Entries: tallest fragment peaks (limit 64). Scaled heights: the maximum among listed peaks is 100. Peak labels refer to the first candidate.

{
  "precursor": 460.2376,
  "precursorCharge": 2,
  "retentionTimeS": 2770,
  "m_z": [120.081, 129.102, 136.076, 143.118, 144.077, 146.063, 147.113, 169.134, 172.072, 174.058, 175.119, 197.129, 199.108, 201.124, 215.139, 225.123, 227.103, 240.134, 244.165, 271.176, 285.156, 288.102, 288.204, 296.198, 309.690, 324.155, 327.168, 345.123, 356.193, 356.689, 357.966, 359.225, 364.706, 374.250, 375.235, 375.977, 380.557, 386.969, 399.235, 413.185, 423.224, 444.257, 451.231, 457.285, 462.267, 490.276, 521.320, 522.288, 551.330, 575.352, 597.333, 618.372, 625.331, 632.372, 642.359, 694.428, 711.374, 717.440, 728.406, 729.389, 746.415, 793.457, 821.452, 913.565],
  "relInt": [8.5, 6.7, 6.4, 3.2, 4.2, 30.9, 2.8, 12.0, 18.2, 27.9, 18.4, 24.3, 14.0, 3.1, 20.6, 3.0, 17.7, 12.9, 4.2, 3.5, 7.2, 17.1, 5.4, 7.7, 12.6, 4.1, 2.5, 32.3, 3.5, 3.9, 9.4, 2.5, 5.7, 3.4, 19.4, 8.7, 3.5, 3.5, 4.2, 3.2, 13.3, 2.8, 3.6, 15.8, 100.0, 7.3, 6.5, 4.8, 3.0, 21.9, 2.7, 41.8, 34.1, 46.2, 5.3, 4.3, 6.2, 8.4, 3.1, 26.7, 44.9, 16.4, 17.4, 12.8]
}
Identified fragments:
- y(1), 175.119
- y(2), 288.204
- y(3), 375.235
- y(4), 462.267
- y(5), 575.352
- y(6), 632.372
- y(7), 746.415
- b(1), 174.058
- b(2), 288.102
- b(3), 345.123
- y(2)-NH3, 271.176
- y(4)-H2O, 444.257
- y(7)-H2O, 728.406
- y(7)-NH3, 729.389
- y(7)-H2O++, 364.706
- a(1), 146.063
- precursor-H2O++, 451.231
- int NG-CO, 144.077
- int NG, 172.072
- int LS, 201.124
- int NGL, 285.156
Plausible peptides: {"(ac)-MNGLSSLR": 0.99}
Molecular formula: C37H66N12O13S
Monoisotopic mass: 918.4593 Da
Observed mass: 918.461 Da
Stretches of unproven order: none

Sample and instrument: Biological source: Homo sapiens. Fragmentation | HCD.